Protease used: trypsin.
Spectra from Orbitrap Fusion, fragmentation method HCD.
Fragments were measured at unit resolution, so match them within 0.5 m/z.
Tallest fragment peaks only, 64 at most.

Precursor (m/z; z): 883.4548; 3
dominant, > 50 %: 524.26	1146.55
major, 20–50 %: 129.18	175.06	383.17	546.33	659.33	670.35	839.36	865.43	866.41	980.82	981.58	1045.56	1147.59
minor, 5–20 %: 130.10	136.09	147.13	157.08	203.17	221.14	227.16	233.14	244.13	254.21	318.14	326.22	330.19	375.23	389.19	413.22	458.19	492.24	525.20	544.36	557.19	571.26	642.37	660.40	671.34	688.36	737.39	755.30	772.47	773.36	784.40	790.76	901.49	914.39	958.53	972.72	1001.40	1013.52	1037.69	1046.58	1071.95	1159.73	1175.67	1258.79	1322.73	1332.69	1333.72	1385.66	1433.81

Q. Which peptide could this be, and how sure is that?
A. VGPYGTLPEVSDTSVTSDAIIYHVK
Assignment confidence: confident, 99%
Lower-ranked matches: none found

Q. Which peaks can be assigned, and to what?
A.
a2 or y1-H2O 129.18
Imm-Y 136.09
y1 147.13
b2 157.08
b3 254.21
y5 2+ 330.19
y3 383.17
a4 389.19
y4 546.33
b6-H2O 557.19
y5-NH3 642.37
y5 659.33
b7-H2O 670.35
b7-H2O M+1 671.34
b7 688.36
y6 772.47
y6 M+1 773.36
b9 914.39
y8 958.53
y18 2+ 980.82
b10 1013.52
y19 2+ 1037.69
y9 1045.56
y9 M+1 1046.58
y10 1146.55
y10 M+1 1147.59
y12 1332.69
y12 M+1 1333.72
b14-H2O 1385.66
y13 1433.81

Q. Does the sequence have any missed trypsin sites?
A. No.

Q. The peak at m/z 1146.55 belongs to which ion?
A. m/z 1146.55 is labelled y10, which refers to the last 10 residues (TSDAIIYHVK), charge 1+.

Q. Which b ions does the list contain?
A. b2, b3, b7, b9 and b10.